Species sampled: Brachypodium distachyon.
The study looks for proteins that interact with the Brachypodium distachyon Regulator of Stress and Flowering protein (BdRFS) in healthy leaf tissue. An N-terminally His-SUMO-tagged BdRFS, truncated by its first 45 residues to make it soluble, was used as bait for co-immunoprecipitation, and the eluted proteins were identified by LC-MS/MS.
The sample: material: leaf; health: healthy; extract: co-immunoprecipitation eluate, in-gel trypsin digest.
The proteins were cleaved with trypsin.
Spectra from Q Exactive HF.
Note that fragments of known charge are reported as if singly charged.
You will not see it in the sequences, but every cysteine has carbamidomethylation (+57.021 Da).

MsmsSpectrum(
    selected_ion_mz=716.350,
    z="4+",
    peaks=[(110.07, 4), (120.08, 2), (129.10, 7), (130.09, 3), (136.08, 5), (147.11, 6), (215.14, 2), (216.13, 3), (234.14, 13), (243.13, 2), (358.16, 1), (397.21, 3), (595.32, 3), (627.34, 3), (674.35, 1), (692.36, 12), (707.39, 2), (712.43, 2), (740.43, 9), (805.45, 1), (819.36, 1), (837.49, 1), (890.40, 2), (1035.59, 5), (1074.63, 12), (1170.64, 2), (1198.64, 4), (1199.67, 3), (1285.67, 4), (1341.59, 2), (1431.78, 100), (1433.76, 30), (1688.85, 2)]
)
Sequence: RLENFGFIQSRPGGEFHANNPEMSK
Match probability: 60%
Other candidates: something unlisted - 40%
Precursor neutral mass: 2861.371 Da
Peak identities: {"234.14": "y2", "129.10": "y1-H2O", "147.11": "y1", "110.07": "imm H", "130.09": "y1-NH3", "216.13": "y2-H2O", "120.08": "imm F", "1688.85": "b15", "890.40": "y8", "819.36": "y7"}